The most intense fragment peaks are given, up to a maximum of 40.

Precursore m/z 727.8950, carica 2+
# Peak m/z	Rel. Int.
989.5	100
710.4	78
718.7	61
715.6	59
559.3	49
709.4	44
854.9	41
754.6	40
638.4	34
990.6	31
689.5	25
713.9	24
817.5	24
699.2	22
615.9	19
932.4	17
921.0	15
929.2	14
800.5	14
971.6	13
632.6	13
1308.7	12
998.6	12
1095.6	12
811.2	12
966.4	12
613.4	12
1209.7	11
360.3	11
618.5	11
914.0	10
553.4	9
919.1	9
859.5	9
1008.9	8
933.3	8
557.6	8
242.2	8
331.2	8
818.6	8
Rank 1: (-17.03)-QLIKGDQSLENVK, probability 99%
Mods: cyclisation to pyroglutamate on the N-terminus | Elemental formula: C63H107N17O22 | Bonds covered: 10 of 12 | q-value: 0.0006 | Protein: Uncharacterized protein (NWMN_0585, A0A0H3KET4) | Residues: 38-50 | Stretches of unproven order: Q1-L2, S8-L9
Fragment annotation: 360.3 [y3], 559.3 [y10²⁺], 615.9 [y11²⁺], 638.4 [b6], 689.5 [y6], 718.7 [parent-H2O²⁺], 800.5 [y7-NH3], 817.5 [y7], 818.6 [y7 M+1], 932.4 [y8], 933.3 [y8 M+1], 966.4 [b9], 971.6 [y9-H2O], 989.5 [y9], 990.6 [y9 M+1], 1095.6 [b10], 1209.7 [b11], 1308.7 [b12]

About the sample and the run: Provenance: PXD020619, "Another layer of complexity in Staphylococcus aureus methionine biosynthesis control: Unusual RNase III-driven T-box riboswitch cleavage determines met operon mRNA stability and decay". Taxonomy: Staphylococcus aureus subsp. aureus str. Newman. Conditions of this sample: strain: Newman; material: cells; medium: chemically defined medium without methionine; treatment: methionine addition after methionine deprivation; dose: 10 mM methionine. The protein sample was treated with trypsin for digestion. Expect fragment mass errors of up to 0.5 m/z.